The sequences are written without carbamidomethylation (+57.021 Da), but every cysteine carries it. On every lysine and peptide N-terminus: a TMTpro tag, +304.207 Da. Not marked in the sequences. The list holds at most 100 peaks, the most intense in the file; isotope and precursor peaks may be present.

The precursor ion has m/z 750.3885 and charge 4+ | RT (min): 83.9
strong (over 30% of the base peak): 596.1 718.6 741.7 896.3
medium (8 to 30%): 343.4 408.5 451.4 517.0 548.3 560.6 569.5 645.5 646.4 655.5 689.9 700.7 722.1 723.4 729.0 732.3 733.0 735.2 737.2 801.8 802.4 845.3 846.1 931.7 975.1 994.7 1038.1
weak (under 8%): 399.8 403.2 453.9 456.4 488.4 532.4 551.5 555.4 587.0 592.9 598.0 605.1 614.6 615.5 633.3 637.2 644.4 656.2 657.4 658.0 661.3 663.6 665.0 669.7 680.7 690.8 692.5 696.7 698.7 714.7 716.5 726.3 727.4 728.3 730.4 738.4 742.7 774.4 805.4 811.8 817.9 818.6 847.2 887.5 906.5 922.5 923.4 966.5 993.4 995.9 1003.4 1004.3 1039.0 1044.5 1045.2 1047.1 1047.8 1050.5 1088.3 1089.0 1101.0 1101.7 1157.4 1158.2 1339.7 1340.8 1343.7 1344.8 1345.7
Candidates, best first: {"LNICTSGSATSCEECLLIHPK": "very high"}
Mods: only the fixed ones | Share of listed intensity explained: 29% | From protein: Integrin beta-5 (ITGB5, P18084) | Location: 25-45 | Taxon: Homo sapiens | Measured neutral mass: 2997.525 Da
Assignments:
y1 451.4
y2 548.3
y3++ 343.4
y9++ 722.1
y10++ 802.4
y11++ 845.3
y12++ 896.3
y13++ 931.7
y14++ 975.1
y16++ 1047.1
y17+++ 732.3
b2 532.4
b3 645.5
b4 805.4
b5 906.5
b6 993.4
b7 1050.5
b8++ 569.5
b10++ 655.5
y15-H2O++ 994.7
y16-H2O++ 1038.1
b11-H2O++ 689.9

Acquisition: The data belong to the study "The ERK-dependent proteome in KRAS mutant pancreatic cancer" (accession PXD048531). Species of origin: Homo sapiens. Urea lysis, reduction/alkylation, LysC/trypsin digestion, TMTpro 16-plex labelling, high-pH RP fractionation (24 proteome fractions; Fe-NTA then TiO2 phosphoenrichment), nanoLC C18 120 min on Orbitrap Fusion Lumos, SPS-MS3 for proteome, HCD MS2 for phosphoproteome. The sample: material: cultured cells; health: pancreatic ductal adenocarcinoma (KRAS mutant); extract: total peptides (global proteome); multiplexed conditions: SCH772984 1 uM vs vehicle (DMSO), 1 h and 24 h; fraction: 8. Enzyme: trypsin. Mass spectrometer Orbitrap Fusion Lumos, fragmentation CID. The fragment scans are low resolution (about ±0.5 m/z).